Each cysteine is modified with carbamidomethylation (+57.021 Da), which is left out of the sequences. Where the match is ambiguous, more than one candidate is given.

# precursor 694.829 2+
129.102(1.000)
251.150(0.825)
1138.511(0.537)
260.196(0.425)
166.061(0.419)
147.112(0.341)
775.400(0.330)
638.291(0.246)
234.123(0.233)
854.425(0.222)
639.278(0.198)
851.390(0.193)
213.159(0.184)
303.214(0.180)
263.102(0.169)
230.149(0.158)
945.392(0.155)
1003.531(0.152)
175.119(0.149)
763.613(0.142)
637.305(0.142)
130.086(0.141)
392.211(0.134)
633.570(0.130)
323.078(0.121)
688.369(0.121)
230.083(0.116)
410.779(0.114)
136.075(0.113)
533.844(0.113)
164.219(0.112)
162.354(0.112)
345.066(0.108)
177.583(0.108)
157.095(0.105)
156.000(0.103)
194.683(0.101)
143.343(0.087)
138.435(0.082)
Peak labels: 147.11 -> y1, 260.20 -> y2, 637.31 -> y5, 1138.51 -> y10, 638.29 -> y11^2, 251.15 -> b2, 639.28 -> b6, 129.10 -> y1-18, 130.09 -> y1-17
Peptide: IHSGDEIMMDLK - 99%
Mods: none
Calculated monoisotopic mass: 1387.6476 Da
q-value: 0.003
Source protein: ATPase AAA-2 domain protein (Fjoh_2583, A5FGR7)
Location: 818-829
Neutral mass: 1387.643 Da

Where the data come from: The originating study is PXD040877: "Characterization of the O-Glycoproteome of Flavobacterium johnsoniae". In terms of species, the sample is from Flavobacterium johnsoniae UW101. Recorded for this sample: strain: UW101; extract: SDS-PAGE gel bands, trypsin digest. Proteins were digested with trypsin. Note that the instrument was Orbitrap Fusion Lumos.